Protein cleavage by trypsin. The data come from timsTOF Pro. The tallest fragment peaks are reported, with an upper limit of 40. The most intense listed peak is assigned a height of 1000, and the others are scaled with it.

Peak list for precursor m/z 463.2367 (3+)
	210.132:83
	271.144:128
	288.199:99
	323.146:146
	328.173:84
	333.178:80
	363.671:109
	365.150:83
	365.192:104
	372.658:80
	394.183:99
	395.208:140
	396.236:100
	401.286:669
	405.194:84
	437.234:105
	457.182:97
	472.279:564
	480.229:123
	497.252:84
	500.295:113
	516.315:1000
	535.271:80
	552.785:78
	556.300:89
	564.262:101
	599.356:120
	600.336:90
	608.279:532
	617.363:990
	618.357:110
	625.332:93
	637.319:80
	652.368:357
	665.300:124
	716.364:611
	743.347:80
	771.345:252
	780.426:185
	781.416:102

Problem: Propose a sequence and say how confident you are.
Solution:
1) GDIHGQYTDLLR (99%)

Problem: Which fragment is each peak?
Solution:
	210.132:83 [unknown]
	271.144:128 [unknown]
	288.199:99 [y2]
	323.146:146 [int HGQ]
	328.173:84 [unknown]
	333.178:80 [unknown]
	363.671:109 [unknown]
	365.150:83 [unknown]
	365.192:104 [unknown]
	372.658:80 [unknown]
	394.183:99 [unknown]
	395.208:140 [unknown]
	396.236:100 [unknown]
	401.286:669 [y3]
	405.194:84 [b4-H2O]
	437.234:105 [unknown]
	457.182:97 [unknown]
	472.279:564 [unknown]
	480.229:123 [b5]
	497.252:84 [unknown]
	500.295:113 [unknown]
	516.315:1000 [y4]
	535.271:80 [unknown]
	552.785:78 [unknown]
	556.300:89 [unknown]
	564.262:101 [unknown]
	599.356:120 [y5-H2O]
	600.336:90 [y5-NH3]
	608.279:532 [b6]
	617.363:990 [y5]
	618.357:110 [unknown]
	625.332:93 [unknown]
	637.319:80 [unknown]
	652.368:357 [unknown]
	665.300:124 [unknown]
	716.364:611 [unknown]
	743.347:80 [a7]
	771.345:252 [b7]
	780.426:185 [y6]
	781.416:102 [unknown]

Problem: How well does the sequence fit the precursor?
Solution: The expected m/z is 463.2370, making the error -0.7 ppm.

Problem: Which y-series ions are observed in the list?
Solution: y2, y3, y4, y5 and y6.

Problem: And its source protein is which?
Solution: Serine/threonine-protein phosphatase PP1-beta catalytic subunit (PPP1CB, P62140), residues 62 to 73.

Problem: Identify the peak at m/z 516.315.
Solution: m/z 516.315: y4, the last 4 residues (DLLR), charge 1+.